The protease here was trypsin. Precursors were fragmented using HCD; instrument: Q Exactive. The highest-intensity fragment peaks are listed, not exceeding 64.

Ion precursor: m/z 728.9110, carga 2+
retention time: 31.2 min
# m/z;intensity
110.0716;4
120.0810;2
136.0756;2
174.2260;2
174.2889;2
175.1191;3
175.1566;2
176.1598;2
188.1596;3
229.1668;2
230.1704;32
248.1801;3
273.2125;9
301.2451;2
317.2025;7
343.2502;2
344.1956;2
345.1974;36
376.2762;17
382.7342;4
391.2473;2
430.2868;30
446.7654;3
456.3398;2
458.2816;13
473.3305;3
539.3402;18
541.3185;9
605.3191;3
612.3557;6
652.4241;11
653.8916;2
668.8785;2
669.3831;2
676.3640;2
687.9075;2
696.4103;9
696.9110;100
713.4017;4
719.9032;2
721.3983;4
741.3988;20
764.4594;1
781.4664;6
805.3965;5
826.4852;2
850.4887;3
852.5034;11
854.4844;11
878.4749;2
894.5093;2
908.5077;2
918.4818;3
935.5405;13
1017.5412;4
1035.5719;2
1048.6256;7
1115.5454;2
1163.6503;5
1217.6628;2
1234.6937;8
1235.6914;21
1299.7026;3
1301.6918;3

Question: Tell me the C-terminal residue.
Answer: K, lysine.

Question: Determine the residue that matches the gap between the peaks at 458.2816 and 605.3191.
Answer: The observed gap, 147.0375, agrees with the residue mass of methionine (M) with oxidation, 147.0354.

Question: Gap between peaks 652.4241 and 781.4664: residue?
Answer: Here the gap is 129.0423, a match for glutamate (E) with its residue mass of 129.0426.

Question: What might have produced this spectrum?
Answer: [+229.1629]-DIM[+15.9949]AEIYK[+229.1629]
P(correct): 99%

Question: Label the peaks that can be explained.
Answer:
ion	m/z
precursor-64^2	696.9110
b1	345.1974
tag ion	230.1704
a2	430.2868
b5-64	741.3988
y2	539.3402
y1	376.2762
b2	458.2816
y6-64	935.5405
b6-64	854.4844
y5	852.5034
y3	652.4241
b3-64	541.3185
a1	317.2025
y7-64	1048.6256
y4	781.4664
b4-64	612.3557
b5	805.3965
b7-64	1017.5412
b6	918.4818
b3	605.3191
precursor-18^2	719.9032
Imm-Y	136.0756

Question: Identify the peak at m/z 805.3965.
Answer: What appears at m/z 805.3965 is b5, namely the first 5 residues (DIMAE), charge 1+.

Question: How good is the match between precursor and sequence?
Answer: Calc. m/z 728.9097, error +1.7 ppm.